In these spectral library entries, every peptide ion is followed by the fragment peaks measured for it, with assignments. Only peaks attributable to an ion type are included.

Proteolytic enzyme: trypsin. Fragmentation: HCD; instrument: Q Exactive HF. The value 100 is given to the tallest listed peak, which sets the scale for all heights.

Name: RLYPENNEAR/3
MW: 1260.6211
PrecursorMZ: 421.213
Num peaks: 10
136.08 43 Y immonium
158.09 20 y1-NH3
175.12 68 y1
246.16 34 y2
270.19 24 b2
405.26 32 a3
433.26 100 b3
489.24 16 y4
586.26 17 y5-NH3
603.28 22 y5
Probability: 99%

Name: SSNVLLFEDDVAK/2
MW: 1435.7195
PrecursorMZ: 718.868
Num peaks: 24
120.08 28 F immonium
129.10 37 y1-H2O
147.11 36 y1
175.07 18 b2
185.17 62 int VL-CO
186.12 56 int NV-CO
202.08 24 int SN
213.16 62 int VL
214.12 21 int NV
218.15 29 y2
227.18 17 int LL
261.12 19 a3
271.10 23 b3-H2O
289.11 100 b3
317.22 35 y3
360.11 23 int EDD
360.19 49 a4
388.18 57 b4
432.24 18 y4
507.17 34 int FEDD
676.31 33 y6
823.38 69 y7
936.47 69 y8
1049.55 60 y9
Probability: 99%